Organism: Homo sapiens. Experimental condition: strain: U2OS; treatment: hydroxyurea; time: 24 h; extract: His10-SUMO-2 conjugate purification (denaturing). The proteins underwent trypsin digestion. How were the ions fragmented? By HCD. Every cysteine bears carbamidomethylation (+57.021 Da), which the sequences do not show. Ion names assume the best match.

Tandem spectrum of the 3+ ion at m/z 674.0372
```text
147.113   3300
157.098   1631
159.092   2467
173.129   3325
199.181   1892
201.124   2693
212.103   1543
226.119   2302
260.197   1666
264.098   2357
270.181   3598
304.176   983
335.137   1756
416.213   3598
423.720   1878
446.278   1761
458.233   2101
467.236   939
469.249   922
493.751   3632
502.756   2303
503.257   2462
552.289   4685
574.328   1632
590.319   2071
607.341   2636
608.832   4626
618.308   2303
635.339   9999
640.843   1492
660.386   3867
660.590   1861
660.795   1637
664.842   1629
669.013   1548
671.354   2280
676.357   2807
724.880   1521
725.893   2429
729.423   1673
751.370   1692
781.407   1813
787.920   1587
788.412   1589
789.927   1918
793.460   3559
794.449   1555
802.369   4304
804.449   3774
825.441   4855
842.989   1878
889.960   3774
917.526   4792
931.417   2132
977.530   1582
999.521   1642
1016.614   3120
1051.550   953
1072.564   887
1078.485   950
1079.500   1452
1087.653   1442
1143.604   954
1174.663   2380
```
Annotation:
mz,ion
635.339,b5
917.526,y7
552.289,b10²⁺
608.832,b11²⁺
804.449,y6
493.751,b9-H2O²⁺
147.113,y1
607.341,a5
159.092,W immonium
503.257,b9²⁺ isotope
1174.663,y10
502.756,b9²⁺
618.308,b5-NH3
458.233,b8-H2O²⁺
423.720,b7²⁺
446.278,y3
260.197,y2
574.328,y4
787.920,b14²⁺
212.103,int PN
467.236,b8²⁺
Proposed sequence: (carb)-RLQGHPNSAVLMVQWLK
Assignment confidence: 99%
PTMs: carbamylation on the N-terminus
Molecular formula: C90H146N28O23S
Theoretical neutral mass: 2019.0836 Da
Mass error: +3.0 ppm
Share of listed intensity explained: 40%
Species: Homo sapiens
Residues the ladder does not order: R1-H5, P6-N7, M12-V13